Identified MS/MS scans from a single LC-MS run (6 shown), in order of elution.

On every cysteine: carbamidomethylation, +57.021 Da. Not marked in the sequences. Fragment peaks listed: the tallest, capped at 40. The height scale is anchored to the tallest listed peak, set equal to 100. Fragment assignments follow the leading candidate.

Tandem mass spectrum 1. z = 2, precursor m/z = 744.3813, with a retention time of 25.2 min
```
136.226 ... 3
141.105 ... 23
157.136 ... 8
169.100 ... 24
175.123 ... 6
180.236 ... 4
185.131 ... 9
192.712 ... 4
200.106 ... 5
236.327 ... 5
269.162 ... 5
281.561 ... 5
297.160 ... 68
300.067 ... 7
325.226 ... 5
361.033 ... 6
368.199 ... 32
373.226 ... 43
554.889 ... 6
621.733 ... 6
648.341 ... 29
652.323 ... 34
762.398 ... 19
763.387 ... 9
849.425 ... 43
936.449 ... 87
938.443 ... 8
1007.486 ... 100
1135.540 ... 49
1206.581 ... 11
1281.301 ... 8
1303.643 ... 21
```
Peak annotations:
- 141.105: int(AP-28)
- 157.136: a2
- 169.100: int(AP)
- 175.123: y1
- 185.131: b2
- 200.106: int(AQ)
- 297.160: int(PAQ)
- 368.199: int(APAQ)
- 373.226: y3
- 648.341: y6
- 652.323: y13^2
- 849.425: y8
- 936.449: y9
- 1007.486: y10
- 1135.540: y11
- 1206.581: y12
- 1303.643: y13
Candidate sequences:
#1 LAPAQASSNSSTPTR, probability 99%
Species: Homo sapiens | Order not fixed by the main ion series: L1-A2, S8-N9, S10-T12, P13-T14

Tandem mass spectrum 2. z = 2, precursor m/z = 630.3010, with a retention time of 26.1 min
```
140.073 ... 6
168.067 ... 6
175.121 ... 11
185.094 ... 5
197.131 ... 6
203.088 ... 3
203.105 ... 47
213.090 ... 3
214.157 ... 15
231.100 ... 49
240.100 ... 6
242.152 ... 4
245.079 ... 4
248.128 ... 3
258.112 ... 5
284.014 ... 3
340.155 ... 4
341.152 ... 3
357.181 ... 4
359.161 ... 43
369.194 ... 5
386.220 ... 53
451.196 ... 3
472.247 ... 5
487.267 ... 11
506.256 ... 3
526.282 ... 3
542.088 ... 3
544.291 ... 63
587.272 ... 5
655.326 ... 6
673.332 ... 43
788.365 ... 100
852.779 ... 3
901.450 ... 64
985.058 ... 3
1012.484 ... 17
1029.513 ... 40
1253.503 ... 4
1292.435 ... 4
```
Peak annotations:
- 175.121: y1
- 203.105: a2
- 213.090: b2-18
- 214.157: int(QL-28)
- 231.100: b2
- 240.100: int(EQ-18)
- 242.152: int(QL)
- 245.079: int(DE)
- 258.112: int(EQ)
- 341.152: b3-18
- 357.181: int(QLD)
- 359.161: b3
- 369.194: y3-17
- 386.220: y3
- 472.247: b4
- 487.267: y4
- 506.256: y9-18^2
- 526.282: y5-18
- 544.291: y5
- 587.272: b5
- 655.326: y6-18
- 673.332: y6
- 788.365: y7
- 901.450: y8
- 1012.484: y9-17
- 1029.513: y9
Candidate sequences:
#1 TEQLDEGTPNR, probability 99%
Species: Homo sapiens | Order not fixed by the main ion series: T1-E2, P9-N10

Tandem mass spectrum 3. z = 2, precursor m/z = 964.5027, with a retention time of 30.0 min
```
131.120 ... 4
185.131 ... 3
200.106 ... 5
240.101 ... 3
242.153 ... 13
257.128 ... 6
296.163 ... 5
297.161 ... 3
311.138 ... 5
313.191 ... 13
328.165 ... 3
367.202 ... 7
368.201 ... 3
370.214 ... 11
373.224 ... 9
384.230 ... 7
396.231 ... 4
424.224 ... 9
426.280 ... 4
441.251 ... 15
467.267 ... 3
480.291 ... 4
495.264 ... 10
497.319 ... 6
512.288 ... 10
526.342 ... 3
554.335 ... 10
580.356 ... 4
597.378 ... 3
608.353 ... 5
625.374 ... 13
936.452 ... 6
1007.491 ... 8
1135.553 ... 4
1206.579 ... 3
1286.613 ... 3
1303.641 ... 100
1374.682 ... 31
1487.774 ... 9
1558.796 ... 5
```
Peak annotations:
- 185.131: int(AL)
- 200.106: int(QA)
- 242.153: b2
- 257.128: int(QQ)
- 297.161: int(PAQ)
- 313.191: int(QAL)
- 328.165: int(QQA)
- 368.201: int(APAQ)
- 370.214: b3
- 373.224: y3
- 384.230: int(QALA)
- 424.224: b4-17
- 441.251: b4
- 526.342: a5
- 554.335: b5
- 597.378: a6
- 608.353: b6-17
- 625.374: b6
- 936.452: y9
- 1007.491: y10
- 1135.553: y11
- 1206.579: y12
- 1286.613: y13-17
- 1303.641: y13
- 1374.682: y14
- 1487.774: y15
- 1558.796: y16
Candidate sequences:
#1 LQQALAPAQASSNSSTPTR, probability 99%
Species: Homo sapiens | Order not fixed by the main ion series: L1-Q2, S11-T16, P17-R19

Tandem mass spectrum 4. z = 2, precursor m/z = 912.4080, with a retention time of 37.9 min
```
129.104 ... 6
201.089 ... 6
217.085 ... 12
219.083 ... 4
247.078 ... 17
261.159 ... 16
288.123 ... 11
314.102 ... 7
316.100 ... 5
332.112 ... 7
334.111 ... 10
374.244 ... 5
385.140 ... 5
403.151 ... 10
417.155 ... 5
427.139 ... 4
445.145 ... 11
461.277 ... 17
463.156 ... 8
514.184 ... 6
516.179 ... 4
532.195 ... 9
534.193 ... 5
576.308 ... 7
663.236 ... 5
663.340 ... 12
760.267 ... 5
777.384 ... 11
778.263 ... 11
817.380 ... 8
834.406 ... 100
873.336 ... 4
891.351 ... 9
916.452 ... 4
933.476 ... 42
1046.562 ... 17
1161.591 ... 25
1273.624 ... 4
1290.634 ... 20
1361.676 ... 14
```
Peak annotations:
- 129.104: y1-18
- 201.089: int(EA)
- 217.085: int(SE)
- 219.083: a2
- 247.078: b2
- 261.159: y2
- 288.123: int(SEA)
- 314.102: int(DSE-18)
- 316.100: b3-18
- 332.112: int(DSE)
- 334.111: b3
- 374.244: y3
- 403.151: int(DSEA)
- 445.145: b4-18
- 461.277: y4
- 463.156: b4
- 516.179: b5-18
- 534.193: b5
- 576.308: y5
- 663.236: b6
- 663.340: y6
- 777.384: y7
- 778.263: b7
- 817.380: y8-17
- 834.406: y8
- 873.336: b8-18
- 891.351: b8
- 916.452: y9-17
- 933.476: y9
- 1046.562: y10
- 1161.591: y11
- 1290.634: y12
- 1361.676: y13
Candidate sequences:
#1 MDSEAEDLVGNSDSLNK, probability 99%
Species: Homo sapiens | Order not fixed by the main ion series: M1-D2, N16-K17

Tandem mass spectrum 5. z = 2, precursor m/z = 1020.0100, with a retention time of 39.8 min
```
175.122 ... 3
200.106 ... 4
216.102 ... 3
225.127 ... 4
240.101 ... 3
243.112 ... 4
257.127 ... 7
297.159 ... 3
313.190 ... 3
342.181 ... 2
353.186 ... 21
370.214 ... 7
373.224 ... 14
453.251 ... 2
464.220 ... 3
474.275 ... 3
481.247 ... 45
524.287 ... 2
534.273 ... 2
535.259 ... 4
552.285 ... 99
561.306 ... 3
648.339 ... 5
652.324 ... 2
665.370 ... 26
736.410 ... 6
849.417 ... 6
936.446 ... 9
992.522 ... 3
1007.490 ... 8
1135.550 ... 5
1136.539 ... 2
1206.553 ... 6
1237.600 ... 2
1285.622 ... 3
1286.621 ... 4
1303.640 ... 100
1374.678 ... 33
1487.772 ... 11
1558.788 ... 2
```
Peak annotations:
- 175.122: y1
- 200.106: int(QA)
- 225.127: b2
- 257.127: int(QQ)
- 297.159: int(PAQ)
- 313.190: int(QAL)
- 353.186: b3
- 370.214: int(LQQ)
- 373.224: y3
- 453.251: a4
- 464.220: b4-17
- 474.275: y4
- 481.247: b4
- 524.287: a5
- 534.273: b5-18
- 535.259: b5-17
- 552.285: b5
- 561.306: y5
- 648.339: y6
- 652.324: y13^2
- 665.370: b6
- 736.410: b7
- 849.417: y8
- 936.446: y9
- 1007.490: y10
- 1135.550: y11
- 1285.622: y13-18
- 1286.621: y13-17
- 1303.640: y13
- 1374.678: y14
- 1487.772: y15
- 1558.788: y16
Candidate sequences:
#1 [-17.0265]-QLQQALAPAQASSNSSTPTR, probability 90%
Species: Homo sapiens | Order not fixed by the main ion series: Q1-L2, P8-A9, S13-N14, P18-T19

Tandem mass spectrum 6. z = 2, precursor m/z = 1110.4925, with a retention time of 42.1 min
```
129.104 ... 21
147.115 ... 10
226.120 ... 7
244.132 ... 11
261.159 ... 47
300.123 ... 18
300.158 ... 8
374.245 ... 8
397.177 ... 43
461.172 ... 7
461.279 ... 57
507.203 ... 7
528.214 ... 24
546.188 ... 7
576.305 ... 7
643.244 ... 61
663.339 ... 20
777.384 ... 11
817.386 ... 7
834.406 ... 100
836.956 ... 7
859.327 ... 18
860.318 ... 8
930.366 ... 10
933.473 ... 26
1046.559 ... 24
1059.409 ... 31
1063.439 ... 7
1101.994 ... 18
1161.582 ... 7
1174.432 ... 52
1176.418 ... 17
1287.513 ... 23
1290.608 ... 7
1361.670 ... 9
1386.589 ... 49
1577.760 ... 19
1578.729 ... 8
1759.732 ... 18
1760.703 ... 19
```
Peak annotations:
- 129.104: y1-18
- 147.115: y1
- 244.132: y2-17
- 261.159: y2
- 300.123: int(PSD)
- 374.245: y3
- 397.177: b4
- 461.279: y4
- 528.214: b5
- 576.305: y5
- 643.244: b6
- 663.339: y6
- 777.384: y7
- 817.386: y8-17
- 834.406: y8
- 859.327: b8
- 930.366: b9
- 933.473: y9
- 1046.559: y10
- 1059.409: b10
- 1101.994: prec-17^2
- 1161.582: y11
- 1174.432: b11
- 1287.513: b12
- 1361.670: y13
- 1386.589: b13
- 1577.760: y15
- 1759.732: b17
Candidate sequences:
#1 PPSDMDSEAEDLVGNSDSLNK, probability 99%
Species: Homo sapiens | Order not fixed by the main ion series: P1-D4, S7-E8

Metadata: Sample species: Homo sapiens. How were the ions fragmented? By HCD.